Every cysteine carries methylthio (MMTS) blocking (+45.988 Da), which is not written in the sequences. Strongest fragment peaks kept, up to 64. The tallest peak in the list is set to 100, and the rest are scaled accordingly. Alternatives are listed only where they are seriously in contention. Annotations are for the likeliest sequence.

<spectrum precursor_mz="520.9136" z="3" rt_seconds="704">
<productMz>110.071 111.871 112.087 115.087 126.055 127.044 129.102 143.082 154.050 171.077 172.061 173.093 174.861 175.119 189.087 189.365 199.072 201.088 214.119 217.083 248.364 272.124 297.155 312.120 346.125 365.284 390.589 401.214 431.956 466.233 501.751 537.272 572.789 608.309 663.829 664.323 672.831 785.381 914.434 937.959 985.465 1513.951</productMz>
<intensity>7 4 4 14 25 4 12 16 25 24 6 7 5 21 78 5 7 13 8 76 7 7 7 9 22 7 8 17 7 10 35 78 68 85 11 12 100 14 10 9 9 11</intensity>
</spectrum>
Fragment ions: [(112.087, "Imm-R-NH3"), (115.087, "int(AA-CO)"), (143.082, "int(AA)"), (173.093, "int(EA-CO)"), (175.119, "y_1"), (189.087, "a_2"), (199.072, "b_2-H2O"), (201.088, "int(EA)"), (214.119, "int(AAA)"), (217.083, "b_2"), (272.124, "int(EAA)"), (346.125, "b_3"), (401.214, "y_3"), (466.233, "y_8(2+)"), (501.751, "y_9(2+)"), (537.272, "y_10(2+)"), (572.789, "y_11(2+)"), (608.309, "y_12(2+)"), (663.829, "y_13-H2O(2+)"), (664.323, "y_13-NH3(2+)"), (672.831, "y_13(2+)"), (914.434, "y_8-NH3"), (985.465, "y_9-NH3")]
Possible identities:
- SEEAAAAESSARPER, high
Precursor error: +0.9 ppm
Intensity explained: 78%
Backbone bonds with an ion: 8 of 14
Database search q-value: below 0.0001
Precursor neutral mass: 1559.719 Da
Residues the ladder does not order: S1-E2, E8-R12, P13-E14

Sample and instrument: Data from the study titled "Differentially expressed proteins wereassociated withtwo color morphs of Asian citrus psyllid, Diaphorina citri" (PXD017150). Origin (species): Diaphorina citri. The digest was prepared with trypsin. Note that the instrument was Q Exactive.